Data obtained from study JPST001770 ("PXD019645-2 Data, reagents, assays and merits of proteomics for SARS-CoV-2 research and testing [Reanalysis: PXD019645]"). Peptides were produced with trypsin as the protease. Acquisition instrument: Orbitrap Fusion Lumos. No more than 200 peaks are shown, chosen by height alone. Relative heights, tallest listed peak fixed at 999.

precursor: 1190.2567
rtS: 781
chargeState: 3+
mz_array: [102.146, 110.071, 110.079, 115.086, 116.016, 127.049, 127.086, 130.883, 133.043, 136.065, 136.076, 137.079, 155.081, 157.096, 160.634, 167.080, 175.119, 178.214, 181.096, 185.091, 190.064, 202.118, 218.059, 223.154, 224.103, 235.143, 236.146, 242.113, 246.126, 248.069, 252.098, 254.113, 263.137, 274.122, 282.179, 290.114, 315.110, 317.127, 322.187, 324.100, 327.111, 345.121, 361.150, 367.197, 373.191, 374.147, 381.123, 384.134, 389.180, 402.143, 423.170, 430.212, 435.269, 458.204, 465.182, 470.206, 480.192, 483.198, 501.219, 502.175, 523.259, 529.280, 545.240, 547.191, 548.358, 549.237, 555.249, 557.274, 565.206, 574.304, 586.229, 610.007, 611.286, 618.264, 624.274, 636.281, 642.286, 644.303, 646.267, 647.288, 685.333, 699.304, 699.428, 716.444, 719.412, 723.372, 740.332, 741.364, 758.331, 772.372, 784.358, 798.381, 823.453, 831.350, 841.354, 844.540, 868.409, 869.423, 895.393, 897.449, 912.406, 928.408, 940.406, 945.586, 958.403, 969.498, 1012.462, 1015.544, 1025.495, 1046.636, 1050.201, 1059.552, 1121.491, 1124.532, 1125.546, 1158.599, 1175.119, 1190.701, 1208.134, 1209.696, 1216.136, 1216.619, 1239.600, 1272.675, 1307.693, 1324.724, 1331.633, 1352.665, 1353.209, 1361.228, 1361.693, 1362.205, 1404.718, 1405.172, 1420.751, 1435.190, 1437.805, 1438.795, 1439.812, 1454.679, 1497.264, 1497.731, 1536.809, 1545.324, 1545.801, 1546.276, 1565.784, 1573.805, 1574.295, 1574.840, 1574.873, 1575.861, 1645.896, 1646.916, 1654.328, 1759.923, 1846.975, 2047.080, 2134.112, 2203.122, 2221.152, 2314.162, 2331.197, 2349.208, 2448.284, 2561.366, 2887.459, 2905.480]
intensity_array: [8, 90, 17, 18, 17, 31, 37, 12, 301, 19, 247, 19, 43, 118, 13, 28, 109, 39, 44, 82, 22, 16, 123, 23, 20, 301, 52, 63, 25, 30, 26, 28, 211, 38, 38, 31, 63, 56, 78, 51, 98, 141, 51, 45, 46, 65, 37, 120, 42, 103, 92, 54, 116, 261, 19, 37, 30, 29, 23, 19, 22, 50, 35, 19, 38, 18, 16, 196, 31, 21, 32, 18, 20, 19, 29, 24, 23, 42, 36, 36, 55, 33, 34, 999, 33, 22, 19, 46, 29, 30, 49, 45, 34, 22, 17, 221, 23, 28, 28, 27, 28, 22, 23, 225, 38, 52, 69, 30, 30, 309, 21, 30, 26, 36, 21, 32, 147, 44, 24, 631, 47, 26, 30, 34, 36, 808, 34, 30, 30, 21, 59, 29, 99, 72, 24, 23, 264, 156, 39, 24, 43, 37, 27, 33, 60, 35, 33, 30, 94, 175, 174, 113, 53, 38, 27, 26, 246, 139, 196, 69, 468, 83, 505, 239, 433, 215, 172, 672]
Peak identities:
| m/z | ion |
|---|---|
| 175.119 | y1 +R |
| 322.187 | y2 +F |
| 435.269 | y3 +I |
| 548.358 | y4 +I |
| 716.444 | y6 +PA |
| 844.540 | y7 +K |
| 945.586 | y8 +T |
| 1046.636 | y9 +T |
| 1209.696 | y10 +Y |
| 1324.724 | y11 +D |
| 1437.805 | y12 +I |
| 719.412 | y12^2+ |
| 1574.873 | y13 +H |
| 1645.896 | y14 +A |
| 823.453 | y14^2+ |
| 1759.923 | y15 +N |
| 1846.975 | y16 +S |
| 2047.080 | y18 +SL |
| 2134.112 | y19 +S |
| 2221.152 | y20 +S |
| 2349.208 | y21 +Q |
| 1175.119 | y21^2+ |
| 2448.284 | y22 +V |
| 2561.366 | y23 +L |
| 1404.718 | y25^2+ +SC[+57.0215] |
| 2905.480 | y26 +P |
| 1573.805 | y29^2+ +GPS |
| 263.137 | b2 +VY |
| 423.170 | b3 +C[+57.0215] |
| 480.192 | b4 +G |
| 1307.693 | y11-NH3 |
| 1015.544 | y18-NH3^2+ |
| 2203.122 | y20-H2O |
| 2331.197 | y21-H2O |
| 1216.136 | y22-NH3^2+ |
| 1272.675 | y23-NH3^2+ |
| 2887.459 | y26-H2O |
| 646.267 | b6-H2O |
| 235.143 | a2 |
| 127.086 | internal-GP-CO |
| 155.081 | internal-GP |
| 157.096 | internal-PS-CO |
| 167.080 | internal-PS-H2O |
| 185.091 | internal-PS |
| 190.064 | internal-C[+57.0215]G-CO |
| 218.059 | internal-C[+57.0215]G |
| 224.103 | internal-GPS-H2O |
| 242.113 | internal-GPS |
| 246.126 | internal-C[+57.0215]L-CO |
| 248.069 | internal-SC[+57.0215] |
| 274.122 | internal-C[+57.0215]L |
| 282.179 | internal-PAI |
| 315.110 | internal-C[+57.0215]GP |
| 324.100 | internal-YC[+57.0215] |
| 327.111 | internal-PSC[+57.0215]-H2O |
| 345.121 | internal-PSC[+57.0215] |
| 373.191 | internal-C[+57.0215]LV |
| 381.123 | internal-YC[+57.0215]G |
| 402.143 | internal-C[+57.0215]GPS |
| 458.204 | internal-PSC[+57.0215]L |
| 557.274 | internal-PSC[+57.0215]LV |
| 642.286 | internal-PSPSC[+57.0215]L |
| 685.333 | internal-PSC[+57.0215]LVQ |
| 110.071 | imm H |
| 133.043 | imm C(cam) |
| 136.076 | imm Y |
| 137.079 | imm Y isotope |
| 236.146 | a2 isotope |
| 1574.295 | y29^2+ isotope |
Putative peptide: VYC[+57.0215]GPSPSC[+57.0215]LVQSSSLSNAHIDYTTKPAIIFR
Assignment confidence: confident, 99%
Modifications: carbamidomethylation on C3 and carbamidomethylation on C9
Molecular formula: C157H246N42O49S2
Calculated monoisotopic mass: 3567.7490 Da
Error: -0.2 ppm
Share of listed intensity explained: 76%
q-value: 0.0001
Neutral mass: 3567.748 Da
Order not shown by the fragments: V1-Y2, P5-S6, S8-C9, S15-L16, P27-A28